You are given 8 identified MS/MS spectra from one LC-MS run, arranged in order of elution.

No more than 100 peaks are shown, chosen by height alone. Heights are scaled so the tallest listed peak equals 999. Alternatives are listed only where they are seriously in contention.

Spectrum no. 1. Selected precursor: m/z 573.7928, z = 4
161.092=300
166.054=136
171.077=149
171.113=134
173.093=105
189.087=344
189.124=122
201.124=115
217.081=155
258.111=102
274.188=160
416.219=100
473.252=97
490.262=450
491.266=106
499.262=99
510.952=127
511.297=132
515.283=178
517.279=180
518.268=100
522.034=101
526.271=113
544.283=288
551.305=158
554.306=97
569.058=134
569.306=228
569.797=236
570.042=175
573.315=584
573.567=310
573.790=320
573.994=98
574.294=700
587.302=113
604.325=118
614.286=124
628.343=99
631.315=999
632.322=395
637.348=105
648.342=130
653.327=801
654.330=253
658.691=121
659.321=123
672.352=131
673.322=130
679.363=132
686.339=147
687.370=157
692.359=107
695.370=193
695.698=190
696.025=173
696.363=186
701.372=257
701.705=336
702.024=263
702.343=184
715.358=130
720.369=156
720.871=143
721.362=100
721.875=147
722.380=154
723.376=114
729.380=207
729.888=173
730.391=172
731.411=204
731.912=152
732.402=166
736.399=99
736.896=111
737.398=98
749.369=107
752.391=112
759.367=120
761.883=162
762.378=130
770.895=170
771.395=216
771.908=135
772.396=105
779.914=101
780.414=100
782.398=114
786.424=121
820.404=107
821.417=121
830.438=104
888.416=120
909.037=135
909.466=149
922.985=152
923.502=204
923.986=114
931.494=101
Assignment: AESHKDLGKKDTETVYSEVR
Match probability: 90%
Matched peaks:
- y5, 653.327
- y4, 490.262
- parent⁴⁺, 573.790
- y5 iso1, 654.330
- b14²⁺ iso1, 771.395
- b14²⁺, 770.895
- b14-H2O²⁺, 761.883
- y2, 274.188
- b13²⁺, 720.369
- b13²⁺ iso1, 720.871
- b14-H2O²⁺ iso1, 762.378
- y6, 752.391
- b15²⁺, 820.404
- y4 iso1, 491.266
- a2, 173.093

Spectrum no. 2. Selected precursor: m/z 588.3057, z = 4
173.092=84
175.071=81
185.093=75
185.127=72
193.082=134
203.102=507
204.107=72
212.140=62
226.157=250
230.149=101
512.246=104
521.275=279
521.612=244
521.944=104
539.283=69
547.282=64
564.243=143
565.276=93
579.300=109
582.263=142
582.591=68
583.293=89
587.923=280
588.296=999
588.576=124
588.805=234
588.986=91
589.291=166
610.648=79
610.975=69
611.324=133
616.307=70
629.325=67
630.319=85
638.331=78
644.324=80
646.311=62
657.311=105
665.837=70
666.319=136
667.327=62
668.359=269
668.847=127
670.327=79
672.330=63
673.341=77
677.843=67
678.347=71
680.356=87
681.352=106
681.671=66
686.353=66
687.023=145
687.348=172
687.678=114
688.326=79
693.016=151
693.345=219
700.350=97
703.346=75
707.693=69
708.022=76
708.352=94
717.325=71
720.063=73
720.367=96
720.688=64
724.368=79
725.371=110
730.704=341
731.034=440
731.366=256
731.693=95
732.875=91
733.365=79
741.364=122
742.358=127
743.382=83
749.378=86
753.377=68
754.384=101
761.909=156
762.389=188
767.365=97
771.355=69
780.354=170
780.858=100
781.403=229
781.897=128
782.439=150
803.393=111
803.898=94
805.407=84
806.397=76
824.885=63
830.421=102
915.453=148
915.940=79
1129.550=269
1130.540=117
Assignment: KTPDGNKSPAPKPSDLRPGDVSS
Match probability: 90%
Matched peaks:
- y11, 1129.550
- y15²⁺, 761.909
- b20³⁺, 687.023
- y2, 193.082
- b12²⁺, 611.324
- y13-H2O²⁺, 668.847
- y22³⁺, 741.364
- internal PDGNK, 512.246
- y8, 830.421
- b2, 230.149
- y21³⁺ iso2, 708.352
- y11²⁺, 565.276
- y16²⁺, 805.407
- y2-H2O, 175.071
- b7-NH3, 724.368
- y21³⁺ iso1, 708.022
- y13²⁺ iso1, 678.347
- y21³⁺, 707.693
- y15-NH3²⁺, 753.377
- y13²⁺, 677.843
- y12²⁺, 629.325
- b11²⁺, 547.282
- b2-H2O, 212.140

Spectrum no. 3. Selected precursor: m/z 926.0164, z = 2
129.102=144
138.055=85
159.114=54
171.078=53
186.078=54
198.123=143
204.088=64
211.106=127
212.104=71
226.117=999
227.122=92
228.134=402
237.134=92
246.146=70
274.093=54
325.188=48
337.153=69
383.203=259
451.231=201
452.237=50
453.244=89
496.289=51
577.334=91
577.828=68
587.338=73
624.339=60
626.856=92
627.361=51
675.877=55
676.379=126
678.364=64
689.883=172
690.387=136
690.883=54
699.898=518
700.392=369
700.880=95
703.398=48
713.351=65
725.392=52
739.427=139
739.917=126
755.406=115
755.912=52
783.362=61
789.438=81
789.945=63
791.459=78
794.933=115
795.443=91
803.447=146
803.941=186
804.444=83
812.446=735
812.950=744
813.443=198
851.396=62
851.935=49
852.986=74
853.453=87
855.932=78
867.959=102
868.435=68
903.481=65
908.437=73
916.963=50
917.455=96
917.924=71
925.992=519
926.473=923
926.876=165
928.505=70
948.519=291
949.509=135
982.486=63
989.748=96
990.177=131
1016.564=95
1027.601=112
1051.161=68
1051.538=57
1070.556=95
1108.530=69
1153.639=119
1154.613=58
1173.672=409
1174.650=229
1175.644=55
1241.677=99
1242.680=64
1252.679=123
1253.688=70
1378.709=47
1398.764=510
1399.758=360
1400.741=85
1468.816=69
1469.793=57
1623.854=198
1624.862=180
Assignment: VQPQPQPKPQVQLHVQ
Match probability: 99%
Matched peaks:
- y14²⁺ iso1, 812.950
- y14²⁺, 812.446
- y12²⁺, 699.898
- y12, 1398.764
- y10, 1173.672
- b2, 228.134
- y12 iso1, 1399.758
- y8, 948.519
- y3, 383.203
- internal QPQP, 451.231
- y14-NH3²⁺, 803.941
- b14²⁺, 803.447
- b2-NH3, 211.106
- internal PQPQPK, 676.379
- y13-NH3²⁺, 755.406
- b14-NH3²⁺, 794.933
- y15-NH3²⁺, 867.959
- b4, 453.244
- y14-NH3²⁺ iso1, 804.444
- b15²⁺, 852.986
- y10²⁺, 587.338
- y2, 246.146
- b13, 1468.816
- b6, 678.364
- y5, 624.339
- y13-NH3²⁺ iso1, 755.912
- y4, 496.289
- internal QPQP iso1, 452.237
- b3, 325.188

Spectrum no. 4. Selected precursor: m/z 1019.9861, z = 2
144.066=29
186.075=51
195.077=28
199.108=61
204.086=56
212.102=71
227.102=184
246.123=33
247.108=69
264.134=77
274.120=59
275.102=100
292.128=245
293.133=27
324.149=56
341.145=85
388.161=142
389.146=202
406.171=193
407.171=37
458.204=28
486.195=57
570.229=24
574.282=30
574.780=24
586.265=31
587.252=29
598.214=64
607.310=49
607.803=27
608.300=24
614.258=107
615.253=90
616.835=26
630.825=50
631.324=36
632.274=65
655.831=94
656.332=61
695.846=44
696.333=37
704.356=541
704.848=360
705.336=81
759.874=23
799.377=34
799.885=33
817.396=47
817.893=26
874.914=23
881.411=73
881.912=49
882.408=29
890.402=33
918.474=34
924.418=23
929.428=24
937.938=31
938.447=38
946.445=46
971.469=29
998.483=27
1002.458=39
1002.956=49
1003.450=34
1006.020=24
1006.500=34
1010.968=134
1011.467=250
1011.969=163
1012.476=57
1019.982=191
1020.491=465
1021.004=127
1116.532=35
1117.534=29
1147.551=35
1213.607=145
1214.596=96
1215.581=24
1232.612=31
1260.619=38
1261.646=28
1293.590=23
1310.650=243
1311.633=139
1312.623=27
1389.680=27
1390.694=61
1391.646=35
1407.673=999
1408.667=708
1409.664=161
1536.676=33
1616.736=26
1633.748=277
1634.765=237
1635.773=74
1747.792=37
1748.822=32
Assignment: QYNPEPPPPRTHYSNIE
Match probability: 99%
Matched peaks:
- y12, 1407.673
- y12 iso1, 1408.667
- y12²⁺, 704.356
- parent-NH3²⁺, 1011.467
- b2, 292.128
- y11, 1310.650
- b3-NH3, 389.146
- b3, 406.171
- parent²⁺, 1019.982
- internal PE, 227.102
- parent-NH3²⁺ iso1, 1011.969
- y12 iso2, 1409.664
- y10, 1213.607
- b3-H2O, 388.161
- parent-H2O²⁺, 1010.968
- b5-H2O, 614.258
- b2-NH3, 275.102
- y11²⁺, 655.831
- b5-NH3, 615.253
- internal NPE, 341.145
- a2, 264.134
- b15-NH3²⁺, 881.411
- internal NP, 212.102
- b5, 632.274
- y12-NH3, 1390.694
- y11²⁺ iso1, 656.332
- internal PE-CO, 199.108
- b2-H2O, 274.120
- b4-NH3, 486.195
- parent-NH3²⁺ iso2, 1012.476
- b15-NH3²⁺ iso1, 881.912
- y10²⁺, 607.310
- y14²⁺, 817.396
- b16²⁺, 946.445
- y12-NH3²⁺, 695.846
- b9-H2O, 1002.458
- b11-NH3, 1260.619
- b16-NH3²⁺ iso1, 938.447
- b3 iso1, 407.171
- y9, 1116.532
- b16-NH3²⁺, 937.938
- y9 iso1, 1117.534
- b15-NH3²⁺ iso2, 882.408
- y12-H2O, 1389.680
- b2 iso1, 293.133
- y14-NH3, 1616.736
- y14²⁺ iso1, 817.893
- y13-H2O²⁺, 759.874

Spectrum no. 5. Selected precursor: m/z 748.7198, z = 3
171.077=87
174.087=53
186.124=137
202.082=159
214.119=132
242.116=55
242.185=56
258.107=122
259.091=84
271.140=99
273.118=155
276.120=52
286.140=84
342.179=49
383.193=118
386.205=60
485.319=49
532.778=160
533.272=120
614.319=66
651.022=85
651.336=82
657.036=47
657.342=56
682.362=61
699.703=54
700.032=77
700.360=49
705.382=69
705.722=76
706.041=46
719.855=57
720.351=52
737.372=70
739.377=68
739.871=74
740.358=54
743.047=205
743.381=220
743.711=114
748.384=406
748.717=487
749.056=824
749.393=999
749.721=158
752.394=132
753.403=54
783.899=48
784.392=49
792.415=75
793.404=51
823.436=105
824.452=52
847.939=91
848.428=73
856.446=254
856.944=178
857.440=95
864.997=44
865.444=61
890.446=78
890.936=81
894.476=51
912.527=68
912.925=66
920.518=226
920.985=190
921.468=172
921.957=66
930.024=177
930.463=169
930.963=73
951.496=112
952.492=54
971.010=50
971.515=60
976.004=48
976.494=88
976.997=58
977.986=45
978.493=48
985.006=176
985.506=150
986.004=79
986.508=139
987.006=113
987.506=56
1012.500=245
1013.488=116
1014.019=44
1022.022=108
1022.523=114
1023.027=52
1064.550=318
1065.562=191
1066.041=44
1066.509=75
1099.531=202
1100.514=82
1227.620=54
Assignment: NSAIFGGARPREEVVQKEQE
Match probability: 90%
Matched peaks:
- parent³⁺ iso2, 749.393
- parent³⁺ iso1, 749.056
- parent³⁺, 748.717
- b16²⁺, 856.446
- parent-NH3³⁺ iso1, 743.381
- parent-NH3³⁺, 743.047
- y9-H2O, 1099.531
- y16-H2O²⁺, 920.985
- b16²⁺ iso1, 856.944
- b18²⁺, 985.006
- y16-NH3²⁺, 921.468
- b2, 202.082
- parent³⁺ iso3, 749.721
- b3, 273.118
- b18²⁺ iso1, 985.506
- b18²⁺ iso3, 986.508
- y2-H2O, 258.107
- b5, 533.272
- y18²⁺ iso1, 1022.523
- parent-NH3³⁺ iso2, 743.711
- y18²⁺, 1022.022
- b16²⁺ iso2, 857.440
- b16-NH3²⁺, 847.939
- b18-NH3²⁺, 976.494
- y2-NH3, 259.091
- y9-NH3, 1100.514
- b18²⁺ iso2, 986.004
- b15²⁺, 792.415
- b4, 386.205
- b18-NH3²⁺ iso1, 976.997
- a2, 174.087
- y2, 276.120
- y18²⁺ iso2, 1023.027
- b15-NH3²⁺, 783.899
- y17-NH3²⁺ iso1, 978.493
- b18-H2O²⁺, 976.004
- y17-NH3²⁺, 977.986

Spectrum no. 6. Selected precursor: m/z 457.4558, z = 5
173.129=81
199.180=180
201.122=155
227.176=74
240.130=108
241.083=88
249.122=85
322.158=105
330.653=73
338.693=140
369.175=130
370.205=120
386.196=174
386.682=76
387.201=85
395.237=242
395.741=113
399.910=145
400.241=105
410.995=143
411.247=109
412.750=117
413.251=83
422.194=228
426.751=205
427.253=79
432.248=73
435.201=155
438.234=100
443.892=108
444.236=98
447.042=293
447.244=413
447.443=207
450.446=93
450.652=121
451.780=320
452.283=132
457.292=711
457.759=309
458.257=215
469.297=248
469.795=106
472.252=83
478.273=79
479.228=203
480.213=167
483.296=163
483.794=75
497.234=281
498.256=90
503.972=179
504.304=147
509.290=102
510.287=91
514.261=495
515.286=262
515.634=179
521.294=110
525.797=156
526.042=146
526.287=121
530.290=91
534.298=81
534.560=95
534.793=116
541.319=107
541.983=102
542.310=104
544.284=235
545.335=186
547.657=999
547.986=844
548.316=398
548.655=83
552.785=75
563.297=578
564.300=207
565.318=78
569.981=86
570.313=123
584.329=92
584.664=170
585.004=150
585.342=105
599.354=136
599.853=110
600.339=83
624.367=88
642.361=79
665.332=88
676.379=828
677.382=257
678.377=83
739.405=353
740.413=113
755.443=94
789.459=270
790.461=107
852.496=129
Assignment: EEKQQPLREKDIIIKREM
Match probability: 90%
Matched peaks:
- y13³⁺, 547.657
- y13³⁺ iso1, 547.986
- y5, 676.379
- y4, 563.297
- internal EKQQ, 514.261
- y13³⁺ iso2, 548.316
- internal PLREKD, 739.405
- y7²⁺, 451.780
- b4-H2O, 497.234
- y6, 789.459
- y5 iso1, 677.382
- y6²⁺, 395.237
- y4 iso1, 564.300
- y3, 435.201
- y5²⁺, 338.693
- y7²⁺ iso1, 452.283
- b3-H2O, 369.175
- internal PLREKD iso1, 740.413
- y6²⁺ iso1, 395.741
- y6 iso1, 790.461
- b5²⁺, 322.158
- y8²⁺, 509.290
- b2-H2O, 241.083
- b4-H2O²⁺, 249.122
- y13³⁺ iso3, 548.655

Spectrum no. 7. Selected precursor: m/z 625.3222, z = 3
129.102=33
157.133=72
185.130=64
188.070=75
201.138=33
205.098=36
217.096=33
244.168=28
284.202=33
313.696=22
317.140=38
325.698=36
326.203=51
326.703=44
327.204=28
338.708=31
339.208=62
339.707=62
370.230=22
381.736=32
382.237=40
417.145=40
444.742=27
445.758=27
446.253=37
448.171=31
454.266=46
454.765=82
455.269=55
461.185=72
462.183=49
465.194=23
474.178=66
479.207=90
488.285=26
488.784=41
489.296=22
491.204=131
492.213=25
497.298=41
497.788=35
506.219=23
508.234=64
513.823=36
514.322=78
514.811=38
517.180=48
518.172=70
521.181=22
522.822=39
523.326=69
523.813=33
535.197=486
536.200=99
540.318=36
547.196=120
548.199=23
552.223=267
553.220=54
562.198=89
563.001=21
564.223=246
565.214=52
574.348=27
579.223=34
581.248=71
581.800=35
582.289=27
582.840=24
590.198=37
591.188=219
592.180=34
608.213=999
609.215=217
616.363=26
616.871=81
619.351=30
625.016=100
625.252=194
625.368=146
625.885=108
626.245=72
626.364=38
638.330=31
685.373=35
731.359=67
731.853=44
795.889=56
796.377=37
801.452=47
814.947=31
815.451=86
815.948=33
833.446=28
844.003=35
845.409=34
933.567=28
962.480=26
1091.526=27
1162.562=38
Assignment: ALVEGEIAEEAAEKATSR
Match probability: 90%
Matched peaks:
- y8-H2O, 815.451
- a2, 157.133
- y14²⁺, 731.359
- b2, 185.130
- y15²⁺, 795.889
- y11, 1162.562
- y11²⁺, 581.800
- y16²⁺, 845.409
- b3, 284.202
- y12²⁺, 638.330
- y8, 833.446
- y10, 1091.526
- y9, 962.480

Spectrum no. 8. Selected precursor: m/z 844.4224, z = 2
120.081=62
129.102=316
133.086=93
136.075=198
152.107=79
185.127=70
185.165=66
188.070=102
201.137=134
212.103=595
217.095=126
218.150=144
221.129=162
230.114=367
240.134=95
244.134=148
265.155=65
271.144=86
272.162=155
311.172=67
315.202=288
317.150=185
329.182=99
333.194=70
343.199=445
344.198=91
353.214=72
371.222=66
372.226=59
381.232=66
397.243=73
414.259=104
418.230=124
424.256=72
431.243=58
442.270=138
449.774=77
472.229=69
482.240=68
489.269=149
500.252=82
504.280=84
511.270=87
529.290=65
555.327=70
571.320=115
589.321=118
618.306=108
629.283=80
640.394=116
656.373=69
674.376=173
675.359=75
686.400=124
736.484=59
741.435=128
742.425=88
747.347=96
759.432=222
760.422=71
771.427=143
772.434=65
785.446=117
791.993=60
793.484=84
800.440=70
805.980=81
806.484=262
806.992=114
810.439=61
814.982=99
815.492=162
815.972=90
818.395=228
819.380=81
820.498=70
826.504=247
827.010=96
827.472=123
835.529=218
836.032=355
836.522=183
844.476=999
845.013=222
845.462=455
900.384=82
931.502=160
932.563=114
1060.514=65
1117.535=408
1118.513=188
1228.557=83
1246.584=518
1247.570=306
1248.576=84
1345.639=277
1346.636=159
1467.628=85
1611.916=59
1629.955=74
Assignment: ASALVEGEIAEEAAEKA
Match probability: 99%
Matched peaks:
- b3-H2O, 212.103
- y12, 1246.584
- b4, 343.199
- y11, 1117.535
- b3, 230.114
- a4, 315.202
- y13, 1345.639
- y8, 818.395
- y13 iso1, 1346.636
- internal SAL, 272.162
- y5, 489.269
- y2, 218.150
- b5, 442.270
- y4, 418.230
- y6, 618.306
- y3-H2O, 329.182
- y7, 747.347
- y12-H2O, 1228.557
- b5-H2O, 424.256
- y10, 1060.514

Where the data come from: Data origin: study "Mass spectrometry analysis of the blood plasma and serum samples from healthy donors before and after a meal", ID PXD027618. Taxonomy: Homo sapiens. Measurement was carried out with no protease digestion. The measurements were made on Q Exactive HF.